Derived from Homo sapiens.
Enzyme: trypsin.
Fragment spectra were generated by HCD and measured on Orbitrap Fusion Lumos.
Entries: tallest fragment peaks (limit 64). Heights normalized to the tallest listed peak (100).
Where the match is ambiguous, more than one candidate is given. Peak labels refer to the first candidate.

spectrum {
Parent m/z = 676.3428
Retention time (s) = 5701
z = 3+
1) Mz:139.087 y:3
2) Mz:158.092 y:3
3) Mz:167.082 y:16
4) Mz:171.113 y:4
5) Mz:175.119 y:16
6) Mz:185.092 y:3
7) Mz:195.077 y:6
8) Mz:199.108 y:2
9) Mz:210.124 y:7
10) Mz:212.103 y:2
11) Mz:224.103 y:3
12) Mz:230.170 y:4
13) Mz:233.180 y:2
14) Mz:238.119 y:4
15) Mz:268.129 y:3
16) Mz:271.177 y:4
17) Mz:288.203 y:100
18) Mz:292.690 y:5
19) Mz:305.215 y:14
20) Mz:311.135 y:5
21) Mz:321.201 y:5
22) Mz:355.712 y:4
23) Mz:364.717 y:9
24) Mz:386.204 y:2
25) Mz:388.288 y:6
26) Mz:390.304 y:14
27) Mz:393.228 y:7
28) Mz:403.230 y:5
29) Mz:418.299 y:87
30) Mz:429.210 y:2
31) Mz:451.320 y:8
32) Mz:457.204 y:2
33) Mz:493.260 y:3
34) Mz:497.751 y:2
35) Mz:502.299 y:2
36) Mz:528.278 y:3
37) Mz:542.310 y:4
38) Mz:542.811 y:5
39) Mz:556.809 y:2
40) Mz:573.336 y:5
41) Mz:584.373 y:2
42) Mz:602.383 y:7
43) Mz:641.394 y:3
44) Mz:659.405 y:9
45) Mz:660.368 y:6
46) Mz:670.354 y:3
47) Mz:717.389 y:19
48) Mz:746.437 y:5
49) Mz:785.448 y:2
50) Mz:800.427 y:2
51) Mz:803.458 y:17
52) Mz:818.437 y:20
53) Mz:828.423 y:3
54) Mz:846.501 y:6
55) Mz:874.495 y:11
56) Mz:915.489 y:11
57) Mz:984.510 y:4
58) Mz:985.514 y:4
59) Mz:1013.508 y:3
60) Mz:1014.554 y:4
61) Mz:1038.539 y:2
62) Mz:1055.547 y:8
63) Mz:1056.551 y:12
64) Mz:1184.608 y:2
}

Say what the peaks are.
288.203: y2; 418.299: b1; 818.437: y8; 717.389: y7; 803.458: b6; 167.082: internal-PS-H2O; 175.119: y1; 305.215: tag ion; 390.304: a1; 874.495: b7; 915.489: y9; 659.405: b4; 1055.547: y11-H3PO4; 602.383: b3; 660.368: y6; 846.501: a7; 573.336: y5; 403.230: y3; 746.437: b5; 271.177: y2-NH3; 1014.554: b9-H3PO4; 171.113: internal-AV; 985.514: y10-H3PO4+i; 984.510: y10-H3PO4; 528.278: y11-H3PO4²⁺; 158.092: y1-NH3; 185.092: internal-PS; 641.394: b4-H2O; 457.204: internal-PSGSGA; 800.427: y8-H2O; 785.448: b6-H2O; 584.373: b3-H2O; 386.204: y3-NH3; 502.299: y4; 199.108: internal-PT

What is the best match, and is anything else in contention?
[TMTpro]-LPSGSGAAS[Phospho]PTGSAVDIR - 0.99

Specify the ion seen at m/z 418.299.
The peak at m/z 418.299 is the ion b1, which here means the first residue (L), charge 1+.

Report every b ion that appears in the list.
b1, b3, b4, b5, b6 and b7.

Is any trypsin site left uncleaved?
No missed sites.

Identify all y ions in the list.
y1, y2, y3, y4, y5, y6, y7, y8 and y9.